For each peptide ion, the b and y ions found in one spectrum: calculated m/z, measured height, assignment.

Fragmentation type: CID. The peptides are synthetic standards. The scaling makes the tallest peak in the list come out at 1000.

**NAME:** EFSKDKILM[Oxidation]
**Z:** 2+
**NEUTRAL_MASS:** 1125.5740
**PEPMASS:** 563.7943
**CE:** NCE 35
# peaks
[166.05,554] "y1"; [260.66,36] "y4 2+"
[277.12,143] "b2"; [279.14,714] "y2"
[318.18,107] "y5 2+"; [364.15,89] "b3"
[382.22,125] "y6 2+"; [392.22,161] "y3"
[424.73,36] "b7 2+"; [425.74,714] "y7 2+"
[481.27,268] "b8 2+"; [492.25,214] "b4"
[499.27,1000] "y8 2+"; [520.32,464] "y4"
[607.27,71] "b5"; [635.34,893] "y5"
[735.37,107] "b6"; [763.44,339] "y6"
[848.45,250] "b7"; [850.47,786] "y7"
[961.54,893] "b8"
END

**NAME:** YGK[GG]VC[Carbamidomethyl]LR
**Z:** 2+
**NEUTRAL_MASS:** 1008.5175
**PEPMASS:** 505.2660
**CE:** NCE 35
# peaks
[175.12,70] "y1"; [221.09,10] "b2"
[288.20,50] "y2"; [395.22,370] "y5 2+"
[423.73,160] "y6 2+"; [448.23,1000] "y3"
[463.23,370] "b3"; [547.30,530] "y4"
[562.30,180] "b4"; [722.33,40] "b5"
[789.44,60] "y5"; [835.41,80] "b6"
[846.46,60] "y6"
END

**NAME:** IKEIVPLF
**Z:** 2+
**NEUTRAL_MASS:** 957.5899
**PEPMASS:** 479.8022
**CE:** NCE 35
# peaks
[166.09,160] "y1"; [242.19,30] "b2"
[279.17,40] "y2"; [340.72,30] "b6 2+"
[371.23,40] "b3"; [376.22,1000] "y3"
[397.26,130] "b7 2+"; [423.26,20] "y7 2+"
[475.29,30] "y4"; [484.31,10] "b4"
[583.38,940] "b5"; [680.43,30] "b6"
[717.42,40] "y6"; [793.52,330] "b7"
END

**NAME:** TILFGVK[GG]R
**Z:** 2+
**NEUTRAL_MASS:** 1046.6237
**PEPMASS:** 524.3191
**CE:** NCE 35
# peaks
[175.12,90] "y1"; [215.14,370] "b2"
[287.18,10] "y4 2+"; [328.22,270] "b3"
[360.71,60] "y5 2+"; [417.26,1000] "y2"
[473.80,110] "y7 2+"; [475.29,220] "b4"
[516.33,420] "y3"; [532.31,30] "b5"
[573.35,730] "y4"; [631.38,130] "b6"
[720.42,720] "y5"; [833.50,860] "y6"
[873.52,90] "b7"
END

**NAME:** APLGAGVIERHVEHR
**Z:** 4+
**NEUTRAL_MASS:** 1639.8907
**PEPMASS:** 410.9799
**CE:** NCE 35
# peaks
[169.10,69] "b2"; [270.65,17] "y4 2+"
[278.49,34] "y6 3+"; [282.18,17] "b3"
[359.20,52] "y8 3+"; [367.88,34] "b11 3+"
[392.22,17] "y9 3+"; [434.91,17] "y11 3+"
[453.91,362] "y12 3+"; [467.26,17] "b6"
[481.75,52] "y7 2+"; [489.60,17] "b14 3+"
[491.61,1000] "y13 3+"; [523.96,310] "y14 3+"
[538.29,86] "y8 2+"; [551.31,34] "b11 2+"
[616.34,17] "y10 2+"; [680.37,52] "y12 2+"
END

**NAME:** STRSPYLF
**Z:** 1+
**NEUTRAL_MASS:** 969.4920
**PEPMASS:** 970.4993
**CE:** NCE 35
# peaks
[345.19,160] "b3"; [432.22,170] "b4"
[539.29,110] "y4"; [626.32,30] "y5"
[692.34,290] "b6"; [782.42,80] "y6"
[805.42,1000] "b7"; [883.47,30] "y7"
END

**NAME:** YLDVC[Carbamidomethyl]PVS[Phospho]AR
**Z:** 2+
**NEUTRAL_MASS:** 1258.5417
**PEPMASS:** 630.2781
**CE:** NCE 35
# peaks
[246.16,110] "y2"; [277.15,280] "b2"
[385.16,230] "y6 2+"; [392.18,520] "b3"
[413.15,210] "y3"; [434.69,60] "y7 2+"
[491.25,380] "b4"; [492.20,210] "y8 2+"
[512.22,110] "y4"; [548.75,110] "y9 2+"
[609.28,1000] "y5"; [651.28,390] "b5"
[748.33,40] "b6"; [769.31,840] "y6"
[847.40,170] "b7"; [868.37,240] "y7"
[983.40,590] "y8"; [1014.40,20] "b8"
[1085.44,20] "b9"
END

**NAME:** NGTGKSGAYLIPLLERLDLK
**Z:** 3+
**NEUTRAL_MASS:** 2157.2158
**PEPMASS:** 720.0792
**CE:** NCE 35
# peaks
[244.66,20] "y4 2+"; [260.20,350] "y2"
[301.65,10] "b7 2+"; [322.71,20] "y5 2+"
[330.14,10] "b4"; [375.22,20] "y3"
[387.23,40] "y6 2+"; [418.70,20] "b9 2+"
[443.77,40] "y7 2+"; [458.24,180] "b5"
[475.24,50] "b10 2+"; [488.31,30] "y4"
[500.31,60] "y8 2+"; [545.27,110] "b6"
[548.84,470] "y9 2+"; [580.31,20] "b12 2+"
[602.29,40] "b7"; [605.38,130] "y10 2+"
[636.85,50] "b13 2+"; [644.41,70] "y5"
[661.92,140] "y11 2+"; [673.33,90] "b8"
[693.39,140] "b14 2+"; [743.46,160] "y12 2+"
[757.91,60] "b15 2+"; [773.45,80] "y6"
[778.97,230] "y13 2+"; [807.48,650] "y14 2+"
[835.96,70] "b16 2+"; [836.39,60] "b9"
[851.00,1000] "y15 2+"; [886.54,80] "y7"
[892.51,40] "b17 2+"; [915.05,170] "y16 2+"
[943.56,40] "y17 2+"; [949.47,480] "b10"
[994.08,50] "y18 2+"; [999.62,30] "y8"
[1006.56,240] "b19 2+"; [1022.59,30] "y19 2+"
[1062.56,210] "b11"; [1096.67,460] "y9"
[1159.61,10] "b12"; [1209.76,20] "y10"
END

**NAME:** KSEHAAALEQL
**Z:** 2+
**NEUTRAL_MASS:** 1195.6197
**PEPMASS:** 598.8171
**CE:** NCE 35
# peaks
[260.16,100] "y2"; [345.18,10] "b3"
[348.18,20] "b7 2+"; [389.20,90] "y3"
[404.72,80] "b8 2+"; [426.73,10] "y8 2+"
[469.24,230] "b9 2+"; [482.24,110] "b4"
[491.25,50] "y9 2+"; [502.29,80] "y4"
[533.27,1000] "b10 2+"; [534.77,30] "y10 2+"
[553.27,130] "b5"; [573.32,80] "y5"
[624.31,170] "b6"; [644.36,50] "y6"
[695.35,270] "b7"; [715.40,50] "y7"
[808.43,380] "b8"; [852.46,40] "y8"
[937.47,380] "b9"; [1065.53,20] "b10"
[1068.53,50] "y10"
END

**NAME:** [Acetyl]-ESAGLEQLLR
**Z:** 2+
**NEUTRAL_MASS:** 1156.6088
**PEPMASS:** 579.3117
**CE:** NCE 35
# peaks
[175.12,230] "y1"; [259.09,60] "b2"
[288.20,790] "y2"; [330.13,130] "b3"
[387.15,470] "b4"; [401.29,230] "y3"
[450.27,120] "y8 2+"; [493.79,840] "y9 2+"
[500.24,430] "b5"; [529.35,350] "y4"
[629.28,210] "b6"; [658.39,780] "y5"
[757.34,80] "b7"; [771.47,160] "y6"
[828.49,640] "y7"; [870.42,1000] "b8"
[899.53,80] "y8"; [983.50,730] "b9"
[986.56,60] "y9"
END

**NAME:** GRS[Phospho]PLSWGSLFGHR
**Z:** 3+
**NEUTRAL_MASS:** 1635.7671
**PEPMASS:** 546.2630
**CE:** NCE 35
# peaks
[175.12,50] "y1"; [185.10,10] "y3 2+"
[214.13,30] "b2"; [258.64,100] "y4 2+"
[296.14,10] "b5 2+"; [312.18,70] "y2"
[315.18,90] "y5 2+"; [339.65,20] "b6 2+"
[358.70,100] "y6 2+"; [369.20,580] "y3"
[381.13,120] "b3"; [387.21,160] "y7 2+"
[432.69,60] "b7 2+"; [461.20,30] "b8 2+"
[478.18,20] "b4"; [480.25,290] "y8 2+"
[504.72,70] "b9 2+"; [516.27,1000] "y4"
[523.76,180] "y9 2+"; [561.26,30] "b10 2+"
[580.30,40] "y10 2+"; [591.27,150] "b5"
[629.35,630] "y5"; [634.79,40] "b11 2+"
[663.31,50] "b12 2+"; [678.30,20] "b6"
[712.33,30] "y12 2+"; [716.38,190] "y6"
[731.84,110] "b13 2+"; [773.41,360] "y7"
[790.38,10] "y13 2+"; [864.38,50] "b7"
[921.40,60] "b8"; [959.48,30] "y8"
[1008.43,30] "b9"; [1046.52,10] "y9"
[1121.51,10] "b10"
END